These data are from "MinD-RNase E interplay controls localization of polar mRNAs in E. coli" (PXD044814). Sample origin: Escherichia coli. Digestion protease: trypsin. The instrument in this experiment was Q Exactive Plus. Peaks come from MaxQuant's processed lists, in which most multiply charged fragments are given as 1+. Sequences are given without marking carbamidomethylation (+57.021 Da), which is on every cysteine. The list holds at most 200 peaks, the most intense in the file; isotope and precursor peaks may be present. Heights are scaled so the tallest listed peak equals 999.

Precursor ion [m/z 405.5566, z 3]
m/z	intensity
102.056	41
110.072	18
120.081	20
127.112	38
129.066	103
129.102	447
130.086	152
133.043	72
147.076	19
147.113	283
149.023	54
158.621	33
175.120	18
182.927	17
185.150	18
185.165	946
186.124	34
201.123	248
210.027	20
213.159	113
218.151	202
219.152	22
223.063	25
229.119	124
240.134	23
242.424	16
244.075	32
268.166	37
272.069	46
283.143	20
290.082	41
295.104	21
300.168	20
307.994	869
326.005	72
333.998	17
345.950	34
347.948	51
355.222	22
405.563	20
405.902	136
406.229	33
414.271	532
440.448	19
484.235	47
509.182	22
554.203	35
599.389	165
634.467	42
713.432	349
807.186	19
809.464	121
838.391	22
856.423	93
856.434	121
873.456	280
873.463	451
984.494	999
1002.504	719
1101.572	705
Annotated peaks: 147.11 = y1 +K | 218.15 = y2 +A | 414.27 = y4 +PV | 599.39 = y6 +GK | 713.43 = y7 +N | 873.46 = y8 +C | 1002.50 = y9 +E | 1101.57 = y10 +V | 213.16 = b2 +LV | 129.10 = y1-H2O | 130.09 = y1-NH3 | 201.12 = y2-NH3 | 856.43 = y8-NH3 | 984.49 = y9-H2O | 185.17 = a2 | 186.12 = internal-GK | 229.12 = internal-VE | 268.17 = internal-PVA | 272.07 = internal-EC-H2O | 290.08 = internal-EC | 300.17 = internal-NGK | 102.06 = imm E | 133.04 = imm C(cam) | 219.15 = y2 M+1
ID: LVECNGKPVAK
Reliability: 0.99
Modified residues: only the fixed ones
Chemical formula: C52H91N15O16S
Precursor mass error: -0.8 ppm
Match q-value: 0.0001
Order not shown by the fragments: G6-K7, P8-V9